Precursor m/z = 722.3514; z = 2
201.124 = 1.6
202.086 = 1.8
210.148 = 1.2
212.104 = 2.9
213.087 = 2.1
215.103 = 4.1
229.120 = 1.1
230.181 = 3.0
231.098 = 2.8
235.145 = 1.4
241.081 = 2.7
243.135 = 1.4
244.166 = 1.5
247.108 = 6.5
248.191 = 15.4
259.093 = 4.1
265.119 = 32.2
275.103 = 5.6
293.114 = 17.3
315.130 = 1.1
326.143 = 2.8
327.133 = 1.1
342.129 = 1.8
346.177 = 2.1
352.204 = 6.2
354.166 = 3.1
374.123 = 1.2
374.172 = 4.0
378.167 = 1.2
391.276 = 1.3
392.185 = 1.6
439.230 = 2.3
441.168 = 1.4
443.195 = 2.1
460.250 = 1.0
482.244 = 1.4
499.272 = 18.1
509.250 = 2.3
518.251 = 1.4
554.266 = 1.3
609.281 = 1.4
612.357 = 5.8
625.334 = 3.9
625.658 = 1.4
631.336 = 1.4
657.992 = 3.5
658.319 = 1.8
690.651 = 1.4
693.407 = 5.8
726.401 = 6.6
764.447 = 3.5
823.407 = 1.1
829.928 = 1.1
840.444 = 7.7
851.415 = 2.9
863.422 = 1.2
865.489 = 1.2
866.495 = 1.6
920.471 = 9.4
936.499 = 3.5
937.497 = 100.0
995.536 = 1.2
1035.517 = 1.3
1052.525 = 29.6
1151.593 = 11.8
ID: EYVDPNNIFGNR[Label:13C(6)] (near certain, 99%)
Calculated mass: 1442.6886 Da; Precursor error: -0.2 ppm; Bonds covered: 8 of 11; Source protein: Alkyldihydroxyacetonephosphate synthase, peroxisomal (AGPS, O00116); Location: 644-655; Precursor neutral mass: 1442.688 Da; Order not fixed by the main ion series: E1-Y2, G10-R12
Assignments: 937.497 y8 | 265.119 a2 | 1052.525 y9 | 499.272 y4 | 293.114 b2 | 1151.593 y10 | 920.471 y8-NH3 | 840.444 y7 | 726.401 y6 | 352.204 y3 | 612.357 y5 | 275.103 b2-H2O | 215.103 int VD | 374.172 b3-H2O | 212.104 int PN | 439.230 int PNNI | 213.087 int DP | 392.185 b3 | 518.251 y9-NH3^2 | 482.244 y4-NH3 | 378.167 int YVD | 327.133 int DPN

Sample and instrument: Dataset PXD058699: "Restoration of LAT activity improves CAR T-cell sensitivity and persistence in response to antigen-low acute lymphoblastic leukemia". This sample is of Homo sapiens origin. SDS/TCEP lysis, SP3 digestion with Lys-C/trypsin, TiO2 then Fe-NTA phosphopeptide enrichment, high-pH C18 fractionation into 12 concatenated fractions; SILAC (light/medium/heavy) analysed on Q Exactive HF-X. For digestion, trypsin was used. MS instrument: Q Exactive HF-X. Processing: isotope clusters collapsed and converted to charge 1; other peaks left as measured.